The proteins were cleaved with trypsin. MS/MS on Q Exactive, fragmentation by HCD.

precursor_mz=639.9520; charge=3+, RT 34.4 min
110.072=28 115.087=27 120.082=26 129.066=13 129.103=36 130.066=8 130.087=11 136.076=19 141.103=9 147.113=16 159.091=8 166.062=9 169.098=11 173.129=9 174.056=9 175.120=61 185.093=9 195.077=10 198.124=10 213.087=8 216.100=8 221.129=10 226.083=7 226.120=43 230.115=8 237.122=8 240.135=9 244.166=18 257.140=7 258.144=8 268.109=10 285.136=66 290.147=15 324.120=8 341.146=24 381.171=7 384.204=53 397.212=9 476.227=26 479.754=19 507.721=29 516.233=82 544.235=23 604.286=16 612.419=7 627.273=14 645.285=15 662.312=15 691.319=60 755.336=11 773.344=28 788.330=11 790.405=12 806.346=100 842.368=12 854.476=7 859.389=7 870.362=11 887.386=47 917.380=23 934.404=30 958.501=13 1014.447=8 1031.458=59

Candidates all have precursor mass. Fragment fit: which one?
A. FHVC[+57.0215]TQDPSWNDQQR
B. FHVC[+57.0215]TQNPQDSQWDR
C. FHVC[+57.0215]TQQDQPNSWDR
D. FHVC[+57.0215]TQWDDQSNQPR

Selected: B, FHVC[+57.0215]TQNPQDSQWDR. Match counts for b and y ions: 6 for A, 15 for B, 8 for C and 6 for D.

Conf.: very strong, 99%
Interpreted peaks: 110.072 immonium H, 120.082 immonium F, 159.091 immonium W, 175.120 y(1), 198.124 int. PQ-CO, 216.100 int. SQ, 226.120 int. PQ, 230.115 int. TQ, 257.140 a(2), 285.136 b(2), 290.147 y(2), 341.146 int. PQD, 384.204 b(3), 476.227 y(3), 507.721 y(8)-NH3++, 516.233 y(8)++, 544.235 b(4), 604.286 y(4), 627.273 b(5)-H2O, 645.285 b(5), 691.319 y(5), 755.336 b(6)-H2O, 773.344 b(6), 788.330 y(6)-H2O, 806.346 y(6), 859.389 a(7), 870.362 b(7)-NH3, 887.386 b(7), 917.380 y(7)-NH3, 934.404 y(7), 1031.458 y(8)